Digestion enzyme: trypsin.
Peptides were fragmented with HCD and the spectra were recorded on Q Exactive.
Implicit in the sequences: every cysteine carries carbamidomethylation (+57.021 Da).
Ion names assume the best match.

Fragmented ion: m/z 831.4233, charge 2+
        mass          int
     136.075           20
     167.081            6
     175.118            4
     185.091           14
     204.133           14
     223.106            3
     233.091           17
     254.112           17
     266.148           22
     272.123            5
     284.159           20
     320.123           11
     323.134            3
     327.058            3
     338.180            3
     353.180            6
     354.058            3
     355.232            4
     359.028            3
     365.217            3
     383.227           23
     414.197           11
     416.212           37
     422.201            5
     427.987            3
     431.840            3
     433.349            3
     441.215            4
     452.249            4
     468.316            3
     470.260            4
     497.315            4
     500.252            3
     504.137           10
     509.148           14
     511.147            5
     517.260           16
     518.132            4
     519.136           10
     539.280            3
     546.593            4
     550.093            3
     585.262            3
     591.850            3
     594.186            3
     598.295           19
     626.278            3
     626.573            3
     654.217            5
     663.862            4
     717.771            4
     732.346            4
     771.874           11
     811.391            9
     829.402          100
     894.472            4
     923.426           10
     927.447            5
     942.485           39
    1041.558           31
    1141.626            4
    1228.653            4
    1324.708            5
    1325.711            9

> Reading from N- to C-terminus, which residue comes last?
It is lysine (K).

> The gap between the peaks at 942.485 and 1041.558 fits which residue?
A residue mass of 99.068, that of valine (V), matches the observed gap of 99.073.

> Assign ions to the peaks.
Y immonium at 136.075, int(SP-H2O) at 167.081, int(SP) at 185.091, y(2) at 204.133, a(2) at 223.106, b(2)-H2O at 233.091, int(SSP-H2O) at 254.112, int(PSV-H2O) at 266.148, int(SSP) at 272.123, int(PSV) at 284.159, b(3)-H2O at 320.123, int(PSVV) at 383.227, int(PSQT) at 414.197, y(4) at 416.212, y(5) at 517.260, int(PSQTPD) at 626.278, y(7) at 732.346, y(8)-H2O at 811.391, y(8) at 829.402, y(9) at 942.485, y(10) at 1041.558, y(13) at 1324.708

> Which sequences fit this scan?
YSSPSVVLPSQTPDGK (99%)

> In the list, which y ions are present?
y2, y4, y5, y7, y8, y9, y10 and y13.

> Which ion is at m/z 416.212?
Peak m/z 416.212 -> y(4): the last 4 residues (PDGK), charge 1+.